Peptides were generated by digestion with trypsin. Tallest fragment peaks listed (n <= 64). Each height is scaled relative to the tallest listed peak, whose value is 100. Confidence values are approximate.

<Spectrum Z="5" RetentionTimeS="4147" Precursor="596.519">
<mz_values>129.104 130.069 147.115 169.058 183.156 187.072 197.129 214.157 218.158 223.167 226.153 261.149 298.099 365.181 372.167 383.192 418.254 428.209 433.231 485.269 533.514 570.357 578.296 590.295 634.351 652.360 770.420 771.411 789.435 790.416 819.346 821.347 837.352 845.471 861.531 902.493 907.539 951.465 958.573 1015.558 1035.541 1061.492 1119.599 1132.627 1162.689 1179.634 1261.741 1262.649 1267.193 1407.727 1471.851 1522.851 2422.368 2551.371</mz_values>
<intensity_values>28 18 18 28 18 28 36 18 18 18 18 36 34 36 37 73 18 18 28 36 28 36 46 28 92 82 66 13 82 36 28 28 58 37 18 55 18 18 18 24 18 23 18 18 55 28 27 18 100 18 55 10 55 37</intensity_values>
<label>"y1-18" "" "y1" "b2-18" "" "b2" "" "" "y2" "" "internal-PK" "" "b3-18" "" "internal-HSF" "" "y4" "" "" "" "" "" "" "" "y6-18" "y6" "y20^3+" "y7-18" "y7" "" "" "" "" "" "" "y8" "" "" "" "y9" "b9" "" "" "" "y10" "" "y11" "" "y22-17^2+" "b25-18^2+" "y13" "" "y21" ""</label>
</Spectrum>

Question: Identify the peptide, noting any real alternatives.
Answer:
1. EGEIQLDLHSC[Carbamidomethyl]PKPIVFIIHSFLSAK	99%

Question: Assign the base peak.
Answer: m/z 1267.193 represents y22-17^2+, namely the last 22 residues (QLDLHSCPKPIVFIIHSFLSAK), charge 2+ after loss of ammonia.

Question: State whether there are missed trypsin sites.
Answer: Missed sites: 0.

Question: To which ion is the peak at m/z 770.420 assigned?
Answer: m/z 770.420, ion y20^3+, the last 20 residues (DLHSCPKPIVFIIHSFLSAK), charge 3+.

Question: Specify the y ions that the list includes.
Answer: y1, y2, y4, y6, y7, y8, y9, y10, y11, y13, y20 and y21.